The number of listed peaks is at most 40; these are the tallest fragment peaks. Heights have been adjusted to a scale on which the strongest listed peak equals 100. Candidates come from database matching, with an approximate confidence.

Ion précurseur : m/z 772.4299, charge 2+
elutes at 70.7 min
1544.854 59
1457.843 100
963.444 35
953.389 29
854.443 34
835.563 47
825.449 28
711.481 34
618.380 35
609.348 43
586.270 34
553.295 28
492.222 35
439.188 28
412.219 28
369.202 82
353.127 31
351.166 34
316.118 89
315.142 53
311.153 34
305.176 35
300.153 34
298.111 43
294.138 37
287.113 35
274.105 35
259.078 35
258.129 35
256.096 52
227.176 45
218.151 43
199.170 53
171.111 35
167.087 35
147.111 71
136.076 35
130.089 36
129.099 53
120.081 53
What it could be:
* LLEGEVLDGTVLSAK - 90%
Modifications: none | Calculated monoisotopic mass: 1542.8505 Da | Matched intensity: 11% | Bonds covered: 4 of 14 | Order taken from the database: E3-G9, T10-S13
Matched peaks:
147.111: y_1
218.151: y_2
618.380: y_6
227.176: b_2

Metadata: Sample origin: Corynebacterium glutamicum ATCC 13032. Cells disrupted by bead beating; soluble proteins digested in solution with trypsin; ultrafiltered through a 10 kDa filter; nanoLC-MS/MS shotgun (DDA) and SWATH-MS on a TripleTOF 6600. The sample: strain: ATCC 13032; genotype: wild type; material: cells; medium: glucose minimal medium; time: late exponential phase; treatment: regular iron; dose: 36 µM iron. Proteins were subjected to digestion with trypsin. MS used: TripleTOF 6600.